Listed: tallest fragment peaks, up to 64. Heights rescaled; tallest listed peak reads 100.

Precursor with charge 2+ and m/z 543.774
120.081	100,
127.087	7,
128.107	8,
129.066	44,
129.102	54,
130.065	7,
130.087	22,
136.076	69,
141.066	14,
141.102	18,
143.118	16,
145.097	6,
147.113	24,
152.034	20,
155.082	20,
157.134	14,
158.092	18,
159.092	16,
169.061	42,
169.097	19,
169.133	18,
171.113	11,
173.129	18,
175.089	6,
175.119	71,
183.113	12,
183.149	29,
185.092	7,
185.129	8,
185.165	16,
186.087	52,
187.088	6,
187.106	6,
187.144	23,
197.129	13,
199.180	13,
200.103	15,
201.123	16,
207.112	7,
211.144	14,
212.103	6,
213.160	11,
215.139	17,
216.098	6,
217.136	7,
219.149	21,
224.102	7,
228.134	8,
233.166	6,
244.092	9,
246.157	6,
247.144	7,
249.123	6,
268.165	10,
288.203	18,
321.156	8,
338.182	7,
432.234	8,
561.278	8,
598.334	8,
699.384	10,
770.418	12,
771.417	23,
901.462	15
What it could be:
1. GQMATFLYR [0.99]
Modifications: none
Chemical formula: C49H75N13O13S
Matched intensity: 36%
Cleavages seen: 6 of 8
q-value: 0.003
From protein: SLH domain-containing protein (BN381_720001, R4Z7G1)
Neutral mass: 1085.533 Da
Residues the ladder does not order: G1-Q2, F6-L7
Peak assignments:
  120.081 F immonium
  175.119 y1
  136.076 Y immonium
  186.087 b2
  169.061 b2-NH3
  158.092 a2
  901.462 y7
  770.418 y6
  699.384 y5
  321.156 y2-NH3
  598.334 y4
  338.182 y2
  187.088 b2 isotope

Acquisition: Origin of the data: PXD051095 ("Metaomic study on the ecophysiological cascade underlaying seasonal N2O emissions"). Bead-beating in TEAB/NaDOC/B-PER, TCA precipitation, urea, DTT/IAA, trypsin digestion, HLB SPE; nanoLC C18 150-min gradient on Q Exactive Plus, DDA top10 HCD. Sample conditions: organism: wastewater treatment plant microbial community; extract: total protein, tryptic peptides. Protease used: trypsin. Fragment spectra were generated by HCD and measured on Q Exactive Plus.